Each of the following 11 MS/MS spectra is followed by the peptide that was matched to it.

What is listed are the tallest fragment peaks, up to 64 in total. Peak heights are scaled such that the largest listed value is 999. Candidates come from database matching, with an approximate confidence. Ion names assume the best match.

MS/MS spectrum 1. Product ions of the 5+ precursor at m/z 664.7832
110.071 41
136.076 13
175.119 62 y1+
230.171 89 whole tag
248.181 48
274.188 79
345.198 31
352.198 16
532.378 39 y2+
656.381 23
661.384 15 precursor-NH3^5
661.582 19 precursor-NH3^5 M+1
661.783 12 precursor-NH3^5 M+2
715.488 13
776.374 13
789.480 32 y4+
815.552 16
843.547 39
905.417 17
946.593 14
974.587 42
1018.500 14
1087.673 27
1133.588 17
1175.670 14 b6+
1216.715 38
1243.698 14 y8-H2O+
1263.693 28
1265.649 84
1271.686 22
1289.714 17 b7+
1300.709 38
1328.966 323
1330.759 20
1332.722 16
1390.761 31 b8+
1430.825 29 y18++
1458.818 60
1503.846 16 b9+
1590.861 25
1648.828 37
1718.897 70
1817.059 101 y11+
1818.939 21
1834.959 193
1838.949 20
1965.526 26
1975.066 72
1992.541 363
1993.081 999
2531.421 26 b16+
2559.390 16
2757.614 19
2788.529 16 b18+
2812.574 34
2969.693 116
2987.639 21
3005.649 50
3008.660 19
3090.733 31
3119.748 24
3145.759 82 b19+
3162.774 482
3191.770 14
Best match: [TMT6plex]-TETQEK[TMT6plex]NTLPTK[TMT6plex]ETIEQEK[TMT6plex]R
Confidence: probable, 90%
Close rivals: none in contention
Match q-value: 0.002

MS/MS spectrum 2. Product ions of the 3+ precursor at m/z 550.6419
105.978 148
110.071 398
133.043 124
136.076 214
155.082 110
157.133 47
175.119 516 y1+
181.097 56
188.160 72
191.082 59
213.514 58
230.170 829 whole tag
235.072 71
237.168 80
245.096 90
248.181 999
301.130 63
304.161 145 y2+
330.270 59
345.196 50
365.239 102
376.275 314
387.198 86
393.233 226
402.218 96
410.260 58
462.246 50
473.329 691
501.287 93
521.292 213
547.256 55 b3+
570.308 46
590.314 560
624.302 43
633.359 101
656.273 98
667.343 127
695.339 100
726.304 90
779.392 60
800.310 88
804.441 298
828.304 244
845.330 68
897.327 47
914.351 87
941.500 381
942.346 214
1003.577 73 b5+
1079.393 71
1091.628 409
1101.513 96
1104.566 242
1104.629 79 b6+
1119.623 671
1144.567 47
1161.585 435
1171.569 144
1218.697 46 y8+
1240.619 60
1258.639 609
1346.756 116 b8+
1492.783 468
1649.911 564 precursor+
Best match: [TMT6plex]-SDDK[TMT6plex]VTLEER
Confidence: probable, 90%
Close rivals: none in contention
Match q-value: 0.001

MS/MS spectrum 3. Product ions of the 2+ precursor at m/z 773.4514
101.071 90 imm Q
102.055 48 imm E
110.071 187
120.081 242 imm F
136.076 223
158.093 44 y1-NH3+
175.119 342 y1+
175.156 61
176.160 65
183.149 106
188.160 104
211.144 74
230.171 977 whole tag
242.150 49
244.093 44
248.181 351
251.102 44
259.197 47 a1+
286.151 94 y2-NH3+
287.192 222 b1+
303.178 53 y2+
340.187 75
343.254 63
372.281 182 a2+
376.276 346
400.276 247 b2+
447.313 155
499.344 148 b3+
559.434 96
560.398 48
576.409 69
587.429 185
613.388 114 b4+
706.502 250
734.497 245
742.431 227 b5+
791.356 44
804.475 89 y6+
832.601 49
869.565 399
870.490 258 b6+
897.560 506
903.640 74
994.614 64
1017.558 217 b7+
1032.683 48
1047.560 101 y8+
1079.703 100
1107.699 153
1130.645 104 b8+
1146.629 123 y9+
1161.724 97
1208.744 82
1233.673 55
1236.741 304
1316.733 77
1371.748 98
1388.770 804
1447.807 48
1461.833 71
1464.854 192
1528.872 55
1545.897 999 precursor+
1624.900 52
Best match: [TMT6plex]-GIVNEQFLLQR
Confidence: secure, 99%
Close rivals: none in contention
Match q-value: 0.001

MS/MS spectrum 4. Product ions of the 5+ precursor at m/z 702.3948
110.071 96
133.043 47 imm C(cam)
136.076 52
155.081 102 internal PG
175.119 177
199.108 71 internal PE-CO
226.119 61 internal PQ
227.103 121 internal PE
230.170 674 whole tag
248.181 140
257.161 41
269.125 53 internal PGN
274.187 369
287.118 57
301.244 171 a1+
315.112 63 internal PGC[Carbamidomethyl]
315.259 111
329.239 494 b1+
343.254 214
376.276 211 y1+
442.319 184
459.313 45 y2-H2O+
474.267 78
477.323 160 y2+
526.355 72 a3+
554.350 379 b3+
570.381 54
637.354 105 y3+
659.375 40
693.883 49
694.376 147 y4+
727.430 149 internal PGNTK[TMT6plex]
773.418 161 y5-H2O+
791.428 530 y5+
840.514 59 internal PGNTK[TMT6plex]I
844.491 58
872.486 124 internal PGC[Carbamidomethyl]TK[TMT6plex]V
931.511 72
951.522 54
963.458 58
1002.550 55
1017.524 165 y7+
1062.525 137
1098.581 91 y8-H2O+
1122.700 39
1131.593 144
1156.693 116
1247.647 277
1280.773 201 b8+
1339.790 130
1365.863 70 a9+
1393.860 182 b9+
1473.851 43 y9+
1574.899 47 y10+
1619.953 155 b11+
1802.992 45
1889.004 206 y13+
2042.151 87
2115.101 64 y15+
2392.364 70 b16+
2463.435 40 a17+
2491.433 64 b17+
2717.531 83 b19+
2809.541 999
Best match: [TMT6plex]-VPQPGNTK[TMT6plex]IPEPGC[Carbamidomethyl]TK[TMT6plex]VPEPGC[Carbamidomethyl]TK[TMT6plex]
Confidence: secure, 99%
Close rivals: none in contention
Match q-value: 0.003

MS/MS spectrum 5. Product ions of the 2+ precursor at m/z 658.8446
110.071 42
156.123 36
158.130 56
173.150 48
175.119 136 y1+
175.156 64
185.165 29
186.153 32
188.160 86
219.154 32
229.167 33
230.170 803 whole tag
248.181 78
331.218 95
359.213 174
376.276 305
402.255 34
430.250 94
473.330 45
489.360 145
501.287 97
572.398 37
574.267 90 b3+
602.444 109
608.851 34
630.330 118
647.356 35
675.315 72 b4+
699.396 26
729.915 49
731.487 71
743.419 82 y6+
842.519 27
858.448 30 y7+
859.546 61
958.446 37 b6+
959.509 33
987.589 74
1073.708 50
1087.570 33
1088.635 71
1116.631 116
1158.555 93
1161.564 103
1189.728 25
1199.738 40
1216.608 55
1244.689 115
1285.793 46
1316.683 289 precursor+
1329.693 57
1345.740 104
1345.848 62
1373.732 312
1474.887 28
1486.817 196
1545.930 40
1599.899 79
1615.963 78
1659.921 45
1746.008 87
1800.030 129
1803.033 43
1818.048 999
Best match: [TMT6plex]-NDDTPWIAR
Confidence: probable, 90%
Close rivals: none in contention
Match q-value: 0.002

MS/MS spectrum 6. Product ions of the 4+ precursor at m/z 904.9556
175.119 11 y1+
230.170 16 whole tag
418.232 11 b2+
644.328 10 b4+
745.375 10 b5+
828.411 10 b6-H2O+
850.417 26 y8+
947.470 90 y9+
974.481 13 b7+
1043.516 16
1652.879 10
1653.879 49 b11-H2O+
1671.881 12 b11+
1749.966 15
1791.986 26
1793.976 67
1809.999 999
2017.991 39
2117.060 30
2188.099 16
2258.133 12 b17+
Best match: [TMT6plex]-GMPETTQPDK[TMT6plex]QC[Carbamidomethyl]GQVAAAAAAQPPASHGPER
Confidence: probable, 90%
Close rivals: none in contention
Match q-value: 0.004

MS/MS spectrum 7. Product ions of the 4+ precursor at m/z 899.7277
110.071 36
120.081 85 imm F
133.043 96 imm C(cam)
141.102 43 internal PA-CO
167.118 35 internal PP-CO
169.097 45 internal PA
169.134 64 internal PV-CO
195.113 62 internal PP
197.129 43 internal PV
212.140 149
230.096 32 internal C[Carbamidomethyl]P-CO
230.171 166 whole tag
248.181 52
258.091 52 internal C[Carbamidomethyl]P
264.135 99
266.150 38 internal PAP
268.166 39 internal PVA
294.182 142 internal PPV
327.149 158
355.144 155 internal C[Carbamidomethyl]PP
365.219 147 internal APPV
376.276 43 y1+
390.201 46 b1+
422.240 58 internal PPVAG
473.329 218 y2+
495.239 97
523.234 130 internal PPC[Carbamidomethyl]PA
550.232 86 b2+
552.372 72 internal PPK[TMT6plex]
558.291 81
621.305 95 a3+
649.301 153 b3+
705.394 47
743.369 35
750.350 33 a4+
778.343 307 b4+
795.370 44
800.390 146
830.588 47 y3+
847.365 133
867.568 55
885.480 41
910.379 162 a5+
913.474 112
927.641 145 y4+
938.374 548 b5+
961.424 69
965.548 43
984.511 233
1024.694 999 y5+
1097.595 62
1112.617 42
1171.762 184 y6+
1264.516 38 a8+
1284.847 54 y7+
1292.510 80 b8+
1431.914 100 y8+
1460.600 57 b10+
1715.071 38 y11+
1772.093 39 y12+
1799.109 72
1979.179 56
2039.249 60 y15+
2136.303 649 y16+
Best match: [TMT6plex]-C[Carbamidomethyl]C[Carbamidomethyl]VEC[Carbamidomethyl]PPC[Carbamidomethyl]PAPPVAGPSVFLFPPK[TMT6plex]PK[TMT6plex]
Confidence: secure, 99%
Close rivals: none in contention
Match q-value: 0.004

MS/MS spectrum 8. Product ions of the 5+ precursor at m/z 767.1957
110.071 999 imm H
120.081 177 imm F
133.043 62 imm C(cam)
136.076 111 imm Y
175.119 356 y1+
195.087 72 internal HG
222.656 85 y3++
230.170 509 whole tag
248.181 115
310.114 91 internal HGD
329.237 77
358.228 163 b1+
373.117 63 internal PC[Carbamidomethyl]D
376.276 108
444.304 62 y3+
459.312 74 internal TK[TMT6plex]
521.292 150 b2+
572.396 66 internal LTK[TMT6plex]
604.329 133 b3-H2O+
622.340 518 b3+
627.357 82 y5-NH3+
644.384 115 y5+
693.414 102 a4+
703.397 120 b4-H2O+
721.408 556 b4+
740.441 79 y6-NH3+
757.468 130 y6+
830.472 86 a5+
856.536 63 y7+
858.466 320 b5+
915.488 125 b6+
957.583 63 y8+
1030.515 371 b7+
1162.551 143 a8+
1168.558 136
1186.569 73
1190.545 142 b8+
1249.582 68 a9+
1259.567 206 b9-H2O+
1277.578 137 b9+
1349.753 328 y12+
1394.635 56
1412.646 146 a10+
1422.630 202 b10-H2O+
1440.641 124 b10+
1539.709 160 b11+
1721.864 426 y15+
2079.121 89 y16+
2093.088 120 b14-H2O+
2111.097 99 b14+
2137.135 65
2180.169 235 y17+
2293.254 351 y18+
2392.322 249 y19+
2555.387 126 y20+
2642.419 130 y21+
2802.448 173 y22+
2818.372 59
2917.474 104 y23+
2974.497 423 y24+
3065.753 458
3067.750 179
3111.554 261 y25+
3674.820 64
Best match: [TMT6plex]-QYTVHGDC[Carbamidomethyl]SYVLTK[TMT6plex]PC[Carbamidomethyl]DSSAFTVLAELRR
Confidence: secure, 99%
Close rivals: none in contention
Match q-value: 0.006

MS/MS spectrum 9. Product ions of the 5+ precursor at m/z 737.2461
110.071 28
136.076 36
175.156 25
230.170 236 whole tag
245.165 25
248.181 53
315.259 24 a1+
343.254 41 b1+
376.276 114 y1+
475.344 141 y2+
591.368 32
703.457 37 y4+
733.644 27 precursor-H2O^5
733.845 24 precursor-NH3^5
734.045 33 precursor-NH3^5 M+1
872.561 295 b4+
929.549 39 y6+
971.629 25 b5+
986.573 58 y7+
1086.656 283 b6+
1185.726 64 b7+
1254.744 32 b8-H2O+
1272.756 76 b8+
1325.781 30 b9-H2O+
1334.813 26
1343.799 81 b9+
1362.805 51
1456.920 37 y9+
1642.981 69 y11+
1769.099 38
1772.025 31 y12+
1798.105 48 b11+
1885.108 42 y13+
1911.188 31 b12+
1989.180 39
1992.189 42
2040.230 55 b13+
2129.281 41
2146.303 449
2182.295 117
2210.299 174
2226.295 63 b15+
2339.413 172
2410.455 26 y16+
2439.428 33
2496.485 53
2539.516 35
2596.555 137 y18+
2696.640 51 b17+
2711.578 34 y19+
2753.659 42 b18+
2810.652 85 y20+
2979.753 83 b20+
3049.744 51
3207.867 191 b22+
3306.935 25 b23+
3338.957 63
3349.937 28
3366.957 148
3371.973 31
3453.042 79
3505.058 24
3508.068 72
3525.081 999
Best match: [TMT6plex]-IK[TMT6plex]GDVDVSAPK[TMT6plex]LEGELK[TMT6plex]GPELDVK[TMT6plex]
Confidence: secure, 99%
Close rivals: none in contention
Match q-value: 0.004

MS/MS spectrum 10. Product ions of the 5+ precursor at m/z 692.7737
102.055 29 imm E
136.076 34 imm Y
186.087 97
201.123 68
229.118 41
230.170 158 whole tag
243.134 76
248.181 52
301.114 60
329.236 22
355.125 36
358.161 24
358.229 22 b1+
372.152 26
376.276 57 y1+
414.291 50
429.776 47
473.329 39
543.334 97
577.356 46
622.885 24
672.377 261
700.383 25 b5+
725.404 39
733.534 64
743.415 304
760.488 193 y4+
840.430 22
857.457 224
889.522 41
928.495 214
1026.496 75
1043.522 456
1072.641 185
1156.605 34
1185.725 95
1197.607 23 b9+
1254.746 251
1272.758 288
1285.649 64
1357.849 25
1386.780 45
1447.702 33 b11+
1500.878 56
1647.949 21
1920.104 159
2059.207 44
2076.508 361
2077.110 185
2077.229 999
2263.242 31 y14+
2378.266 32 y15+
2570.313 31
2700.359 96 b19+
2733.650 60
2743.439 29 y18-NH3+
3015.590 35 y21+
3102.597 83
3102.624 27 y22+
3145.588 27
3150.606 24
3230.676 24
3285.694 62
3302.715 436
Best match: [TMT6plex]-QSPASPERDYSPYYK[TMT6plex]TIEELRDK[TMT6plex]
Confidence: probable, 90%
Close rivals: none in contention
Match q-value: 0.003

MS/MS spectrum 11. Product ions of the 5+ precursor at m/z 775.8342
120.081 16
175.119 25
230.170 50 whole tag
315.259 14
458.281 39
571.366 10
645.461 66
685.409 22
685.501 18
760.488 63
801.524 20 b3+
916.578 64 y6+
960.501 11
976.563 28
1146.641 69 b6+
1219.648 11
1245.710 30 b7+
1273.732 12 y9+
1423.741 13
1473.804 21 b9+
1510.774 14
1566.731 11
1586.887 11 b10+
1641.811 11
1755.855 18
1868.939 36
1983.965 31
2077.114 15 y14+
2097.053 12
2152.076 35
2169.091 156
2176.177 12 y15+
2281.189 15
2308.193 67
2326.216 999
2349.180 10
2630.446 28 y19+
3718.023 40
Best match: [TMT6plex]-VK[TMT6plex]DTEDVPMILVGNK[TMT6plex]C[Carbamidomethyl]DLEDERVVGK[TMT6plex]
Confidence: probable, 90%
Close rivals: none in contention
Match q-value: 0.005

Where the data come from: Species: Homo sapiens. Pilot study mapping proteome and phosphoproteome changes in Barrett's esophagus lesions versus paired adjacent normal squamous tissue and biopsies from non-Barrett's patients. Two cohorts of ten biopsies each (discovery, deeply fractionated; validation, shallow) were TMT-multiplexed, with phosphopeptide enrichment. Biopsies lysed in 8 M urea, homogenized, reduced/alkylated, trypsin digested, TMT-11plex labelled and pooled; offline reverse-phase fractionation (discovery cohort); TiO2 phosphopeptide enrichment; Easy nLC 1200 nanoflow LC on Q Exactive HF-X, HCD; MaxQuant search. Digested with trypsin. Source instrument: Q Exactive HF-X. Fragment m/z values are singly charged equivalents where a charge could be assigned, and as recorded otherwise.